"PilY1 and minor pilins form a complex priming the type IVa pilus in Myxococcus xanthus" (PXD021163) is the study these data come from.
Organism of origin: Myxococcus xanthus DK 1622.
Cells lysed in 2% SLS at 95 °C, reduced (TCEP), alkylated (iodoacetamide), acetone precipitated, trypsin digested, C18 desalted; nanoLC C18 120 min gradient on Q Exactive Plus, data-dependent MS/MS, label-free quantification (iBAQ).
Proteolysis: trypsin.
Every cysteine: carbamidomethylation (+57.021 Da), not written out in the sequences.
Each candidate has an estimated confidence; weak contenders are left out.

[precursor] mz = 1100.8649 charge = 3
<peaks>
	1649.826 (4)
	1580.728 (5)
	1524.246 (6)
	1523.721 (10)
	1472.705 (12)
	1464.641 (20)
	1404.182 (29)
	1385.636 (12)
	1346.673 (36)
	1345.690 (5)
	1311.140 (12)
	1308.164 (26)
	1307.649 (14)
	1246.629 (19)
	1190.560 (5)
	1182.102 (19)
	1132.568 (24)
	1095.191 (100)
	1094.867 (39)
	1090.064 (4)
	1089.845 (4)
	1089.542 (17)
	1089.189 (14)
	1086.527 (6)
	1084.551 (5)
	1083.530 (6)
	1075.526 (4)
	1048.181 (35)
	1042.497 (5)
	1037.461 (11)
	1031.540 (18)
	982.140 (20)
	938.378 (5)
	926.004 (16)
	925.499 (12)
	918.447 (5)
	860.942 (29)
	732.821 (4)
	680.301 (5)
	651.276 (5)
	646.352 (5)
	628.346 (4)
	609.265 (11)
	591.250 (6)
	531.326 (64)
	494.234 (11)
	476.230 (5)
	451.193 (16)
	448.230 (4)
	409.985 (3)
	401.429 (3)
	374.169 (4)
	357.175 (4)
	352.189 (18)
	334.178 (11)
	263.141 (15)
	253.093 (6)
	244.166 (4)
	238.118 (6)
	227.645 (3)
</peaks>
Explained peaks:
531.33  y5
646.35  y6 +N(deam)
1649.83  y17
860.94  y18^2+ +A
918.45  y19^2+ +D
1031.54  y21^2+ +LI
1132.57  y23^2+ +SD
1182.10  y24^2+ +V
1246.63  y25^2+ +E
1311.14  y26^2+ +E
1346.67  y27^2+ +A
1404.18  y28^2+ +D
1472.71  y29^2+ +H
1048.18  y31^3+ +PT
357.18  b4
494.23  b5 +H
609.27  b6 +D
680.30  b7 +A
938.38  b9 +EE
1037.46  b10 +V
1580.73  b15
1385.64  b28^2+
628.35  y6-H2O
1084.55  y11-NH3
238.12  b3-H2O
476.23  b5-H2O
591.25  b6-H2O
1094.87  p-H2O^3+
1095.19  p-NH3^3+
253.09  int(HD)
451.19  int(PTHD)
651.28  int(PTHDAE)
Interpretation: GTPTHDAEEVSDLIDAYAGSLGGQGGRN(deam)SVGLR
P(correct): 90%
Other contenders: n/a
Mods: deamidation on N28; Precursor error: +2.2 ppm; Explained intensity: 68%; Bonds covered: 14 of 32; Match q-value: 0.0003; Protein: Peptidase, M16 (Pitrilysin) family (MXAN_1141, Q1DD72); Location: 582-614; Taxon: Myxococcus xanthus; Stretches of unproven order: G1-T2, P3-T4, S11-D12, Y17-R27, S29-R33